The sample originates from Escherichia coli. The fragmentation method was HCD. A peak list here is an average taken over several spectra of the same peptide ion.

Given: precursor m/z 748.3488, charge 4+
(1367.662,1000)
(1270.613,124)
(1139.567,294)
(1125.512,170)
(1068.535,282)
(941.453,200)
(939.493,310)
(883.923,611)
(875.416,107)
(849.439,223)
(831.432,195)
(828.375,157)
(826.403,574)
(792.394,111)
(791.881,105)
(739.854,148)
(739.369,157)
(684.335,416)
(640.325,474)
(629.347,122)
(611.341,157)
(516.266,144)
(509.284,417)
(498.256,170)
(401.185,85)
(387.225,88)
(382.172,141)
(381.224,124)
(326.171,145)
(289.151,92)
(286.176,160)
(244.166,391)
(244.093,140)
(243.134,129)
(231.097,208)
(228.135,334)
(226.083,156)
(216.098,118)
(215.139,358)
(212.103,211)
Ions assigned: 215.139 int LT | 216.098 int SQ | 231.097 int TE | 243.134 int EL | 244.166 y2+ | 286.176 b3+ | 381.224 y3+ | 387.225 b4+ | 498.256 b5-H2O+ | 509.284 y5+ | 516.266 b5+ | 611.341 b6-H2O+ | 629.347 b6+ | 640.325 y6+ | 684.335 y12++ | 739.369 y13-H2O++ | 739.854 y13-NH3++ | 791.881 y14++ | 792.394 y14++ 13C | 826.403 y7+ | 831.432 b8-H2O+ | 849.439 b8+ | 875.416 y16-NH3++ | 883.923 y16++ | 939.493 y8+ | 1068.535 y9+ | 1139.567 y10+ | 1270.613 y11+ | 1367.662 y12+
Ranked matches:
* TALTELYGMEN[+0.9840]PSSQPMAELWMGAHPK (prob. 99%)
Mods: deamidation on N11
Molecular formula: C131H200N32O42S3
Calculated mass: 2989.3660 Da
Matched intensity: 81%
Bond coverage: 17 of 26
From protein: Mannose-6-phosphate isomerase (manA, P00946)
Location: 17-43
Taxon: Escherichia coli
Order not shown by the fragments: T1-L3, Y7-G8, M9-N11, P12-S13, S14-Q15, G23-A24, P26-K27